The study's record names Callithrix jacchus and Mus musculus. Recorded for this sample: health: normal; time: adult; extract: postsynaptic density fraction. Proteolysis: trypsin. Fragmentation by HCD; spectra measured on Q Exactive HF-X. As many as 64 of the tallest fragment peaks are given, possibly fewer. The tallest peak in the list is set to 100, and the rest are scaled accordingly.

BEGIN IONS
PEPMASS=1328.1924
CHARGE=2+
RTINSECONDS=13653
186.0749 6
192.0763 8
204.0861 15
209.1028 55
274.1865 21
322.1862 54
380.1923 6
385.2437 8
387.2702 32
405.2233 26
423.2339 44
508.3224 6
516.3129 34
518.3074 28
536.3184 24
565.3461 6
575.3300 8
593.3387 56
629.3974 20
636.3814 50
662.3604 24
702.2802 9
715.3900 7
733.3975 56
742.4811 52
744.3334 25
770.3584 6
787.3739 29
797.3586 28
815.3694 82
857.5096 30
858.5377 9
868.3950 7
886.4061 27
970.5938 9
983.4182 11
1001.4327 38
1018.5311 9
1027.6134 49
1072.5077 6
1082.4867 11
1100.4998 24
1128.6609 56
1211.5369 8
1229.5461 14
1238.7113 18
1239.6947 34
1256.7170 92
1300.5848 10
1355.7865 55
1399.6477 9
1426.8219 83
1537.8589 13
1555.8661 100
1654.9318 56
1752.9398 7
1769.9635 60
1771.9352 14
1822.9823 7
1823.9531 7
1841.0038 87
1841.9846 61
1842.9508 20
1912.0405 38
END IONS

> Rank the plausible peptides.
AHITLGC[Trioxidation]AADVEAVQTGLDLLEIVR
Confidence: 0.90
Other possibilities: n/a

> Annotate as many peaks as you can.
209.10 is b_2+ | 274.19 is y_2+ | 322.19 is b_3+ | 385.24 is int(ITLG) | 387.27 is y_3+ | 405.22 is b_4-H2O+ | 423.23 is b_4+ | 508.32 is a_5+ | 516.31 is y_4+ | 518.31 is b_5-H2O+ | 536.32 is b_5+ | 565.35 is a_6+ | 575.33 is b_6-H2O+ | 593.34 is b_6+ | 629.40 is y_5+ | 742.48 is y_6+ | 744.33 is b_7+ | 787.37 is a_8+ | 797.36 is b_8-H2O+ | 815.37 is b_8+ | 857.51 is y_7+ | 868.40 is b_9-H2O+ | 886.41 is b_9+ | 970.59 is y_8+ | 983.42 is b_10-H2O+ | 1001.43 is b_10+ | 1027.61 is y_9+ | 1072.51 is a_11+ | 1082.49 is b_11-H2O+ | 1100.50 is b_11+ | 1128.66 is y_10+ | 1211.54 is b_12-H2O+ | 1229.55 is b_12+ | 1238.71 is y_11-H2O+ | 1239.69 is y_11-NH3+ | 1256.72 is y_11+ | 1300.58 is b_13+ | 1355.79 is y_12+ | 1399.65 is b_14+ | 1426.82 is y_13+ | 1537.86 is y_14-H2O+ | 1555.87 is y_14+ | 1654.93 is y_15+ | 1752.94 is y_16-NH3+ | 1769.96 is y_16+ | 1822.98 is y_17-H2O+ | 1841.00 is y_17+ | 1912.04 is y_18+

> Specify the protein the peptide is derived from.
2',3'-cyclic-nucleotide 3'-phosphodiesterase (CNP, A0A8I3X301, Callithrix jacchus), residues 411 to 435.